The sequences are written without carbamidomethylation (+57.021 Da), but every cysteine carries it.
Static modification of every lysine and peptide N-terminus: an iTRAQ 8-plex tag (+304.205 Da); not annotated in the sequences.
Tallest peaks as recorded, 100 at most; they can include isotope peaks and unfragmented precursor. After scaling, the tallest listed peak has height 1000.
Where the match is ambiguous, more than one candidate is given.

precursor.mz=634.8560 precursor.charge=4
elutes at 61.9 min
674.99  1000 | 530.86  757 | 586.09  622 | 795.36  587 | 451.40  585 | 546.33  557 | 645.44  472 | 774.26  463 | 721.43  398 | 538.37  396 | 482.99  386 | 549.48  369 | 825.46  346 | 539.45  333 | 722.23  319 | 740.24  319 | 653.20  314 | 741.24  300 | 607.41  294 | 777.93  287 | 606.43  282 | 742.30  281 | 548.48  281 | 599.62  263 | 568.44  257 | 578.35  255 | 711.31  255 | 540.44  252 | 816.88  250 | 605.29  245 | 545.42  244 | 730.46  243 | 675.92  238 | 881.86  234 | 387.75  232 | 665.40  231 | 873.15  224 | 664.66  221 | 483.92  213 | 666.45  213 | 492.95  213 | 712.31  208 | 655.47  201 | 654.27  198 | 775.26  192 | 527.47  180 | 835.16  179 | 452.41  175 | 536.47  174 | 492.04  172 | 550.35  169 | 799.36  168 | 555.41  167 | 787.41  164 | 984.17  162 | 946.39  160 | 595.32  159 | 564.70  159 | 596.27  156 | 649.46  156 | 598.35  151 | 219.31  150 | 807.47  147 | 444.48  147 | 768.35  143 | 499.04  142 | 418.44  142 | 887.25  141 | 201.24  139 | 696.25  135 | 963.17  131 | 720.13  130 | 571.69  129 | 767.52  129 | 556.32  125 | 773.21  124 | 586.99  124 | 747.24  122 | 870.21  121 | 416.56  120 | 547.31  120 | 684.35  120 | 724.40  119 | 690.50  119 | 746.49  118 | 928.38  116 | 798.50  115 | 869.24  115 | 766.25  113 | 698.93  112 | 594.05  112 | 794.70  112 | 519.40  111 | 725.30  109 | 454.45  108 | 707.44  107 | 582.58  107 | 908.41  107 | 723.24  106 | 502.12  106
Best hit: LQVELDSVT[Dehydrated]GLLNQSDSK, medium, 65%; alternatively LQVELD[Dehydrated]SVTGLLNQSDSK, very low, 15%; alternatively LQVELDS[Dehydrated]VTGLLNQSDSK, very low, 5%
Localization is not certain.
Source protein: Myosin-9 (Myh9, Q62812)
What each peak is (best match):
mz,ion
674.99,y(10)++
451.40,y(1)
546.33,b(2)
645.44,b(3)
774.26,b(4)
721.43,b(11)++
538.37,y(2)
825.46,y(13)++
740.24,y(4)
653.20,y(3)
777.93,b(12)++
775.26,b(4) isotope
835.16,b(13)++
452.41,y(1) isotope
547.31,b(2) isotope
724.40,y(11)++

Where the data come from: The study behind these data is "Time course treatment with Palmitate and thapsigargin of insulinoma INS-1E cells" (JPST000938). Origin (species): Rattus rattus. Conditions of this sample: material: INS-1E insulinoma cells; strain: INS-1E. Proteins were cut into peptides with trypsin. Spectra were recorded on LTQ Orbitrap Velos using CID fragmentation. Fragment tolerance: 0.5 m/z.